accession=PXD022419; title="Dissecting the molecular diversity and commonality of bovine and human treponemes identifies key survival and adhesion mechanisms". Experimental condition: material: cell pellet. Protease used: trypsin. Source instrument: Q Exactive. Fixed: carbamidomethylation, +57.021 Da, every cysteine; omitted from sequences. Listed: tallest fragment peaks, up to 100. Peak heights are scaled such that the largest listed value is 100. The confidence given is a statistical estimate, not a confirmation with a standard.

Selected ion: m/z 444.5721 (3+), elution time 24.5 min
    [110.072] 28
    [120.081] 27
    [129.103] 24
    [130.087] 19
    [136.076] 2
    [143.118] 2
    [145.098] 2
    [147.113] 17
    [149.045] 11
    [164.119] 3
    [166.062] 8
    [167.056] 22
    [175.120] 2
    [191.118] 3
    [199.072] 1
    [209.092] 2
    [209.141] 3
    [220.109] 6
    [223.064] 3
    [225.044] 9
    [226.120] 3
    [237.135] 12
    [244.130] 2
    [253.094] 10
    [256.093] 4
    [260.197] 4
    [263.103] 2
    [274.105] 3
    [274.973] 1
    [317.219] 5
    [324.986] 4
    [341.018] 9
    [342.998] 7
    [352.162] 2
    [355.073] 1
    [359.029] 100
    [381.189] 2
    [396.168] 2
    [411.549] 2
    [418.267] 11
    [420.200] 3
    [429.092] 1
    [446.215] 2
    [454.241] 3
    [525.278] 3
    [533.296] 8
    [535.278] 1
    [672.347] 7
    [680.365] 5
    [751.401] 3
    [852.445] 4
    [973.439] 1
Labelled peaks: y1 +K (147.113) | y2 +I (260.197) | y3 +G (317.219) | y4 +T (418.267) | y5 +D (533.296) | y6 +F (680.365) | y7 +A (751.401) | y8 +T (852.445) | y11^3 +HDK (411.549) | b2 +VH (237.135) | b3 +D (352.162) | y1-H2O (129.103) | y1-NH3 (130.087) | a2 (209.141) | internal DTG-H2O (256.093) | internal DTG (274.105) | internal HDK (381.189) | imm H (110.072) | imm F (120.081)
Candidates: {"VHDKTAFDTGIK": 0.99}
Modifications: none
Molecular formula: C59H94N16O19
Monoisotopic mass: 1330.6881 Da
Intensity explained: 43%
Bond coverage: 11 of 11
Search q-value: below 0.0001